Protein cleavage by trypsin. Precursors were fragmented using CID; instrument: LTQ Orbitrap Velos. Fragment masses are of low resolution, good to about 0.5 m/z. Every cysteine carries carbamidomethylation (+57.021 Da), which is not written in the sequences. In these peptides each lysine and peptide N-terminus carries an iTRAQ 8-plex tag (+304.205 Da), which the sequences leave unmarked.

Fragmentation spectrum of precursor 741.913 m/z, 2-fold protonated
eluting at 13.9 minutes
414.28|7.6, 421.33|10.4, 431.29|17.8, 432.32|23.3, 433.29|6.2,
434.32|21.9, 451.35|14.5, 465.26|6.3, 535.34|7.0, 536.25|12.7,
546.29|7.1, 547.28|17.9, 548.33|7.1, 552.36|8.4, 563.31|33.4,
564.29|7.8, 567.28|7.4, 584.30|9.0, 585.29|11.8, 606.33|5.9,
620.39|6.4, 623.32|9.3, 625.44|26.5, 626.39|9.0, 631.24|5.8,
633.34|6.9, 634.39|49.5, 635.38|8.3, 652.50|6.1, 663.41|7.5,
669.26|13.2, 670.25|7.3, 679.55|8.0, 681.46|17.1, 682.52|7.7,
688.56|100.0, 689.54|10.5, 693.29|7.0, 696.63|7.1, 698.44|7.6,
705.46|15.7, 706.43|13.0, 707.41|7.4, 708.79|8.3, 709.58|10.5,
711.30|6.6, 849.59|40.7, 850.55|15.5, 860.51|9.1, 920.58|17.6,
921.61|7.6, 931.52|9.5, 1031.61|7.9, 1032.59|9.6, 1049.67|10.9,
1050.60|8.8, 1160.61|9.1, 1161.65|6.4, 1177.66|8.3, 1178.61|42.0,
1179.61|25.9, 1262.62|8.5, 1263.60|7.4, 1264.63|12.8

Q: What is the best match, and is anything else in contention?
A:
1) EEAPEATK - 99%

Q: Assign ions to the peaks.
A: 634.39 is b3, 849.59 is y5, 563.31 is b2, 434.32 is b1, 920.58 is y6, 850.55 is y5 iso1, 451.35 is y1, 1049.67 is y7, 1032.59 is b7, 931.52 is b6, 623.32 is y3, 860.51 is b5, 1050.60 is y7 iso1, 552.36 is y2, 635.38 is b3 iso1, 1031.61 is y7-18, 564.29 is b2 iso1, 921.61 is y6 iso1, 546.29 is b2-17

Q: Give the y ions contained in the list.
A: y1, y2, y3, y5, y6 and y7.

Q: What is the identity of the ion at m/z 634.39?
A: The signal at m/z 634.39 is annotated b3: the first 3 residues (EEA), charge 1+.

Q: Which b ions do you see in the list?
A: b1, b2, b3, b5, b6 and b7.

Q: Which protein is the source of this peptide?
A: Microtubule-associated protein 1B (Map1b, P15205, Rattus norvegicus), residues 563 to 570.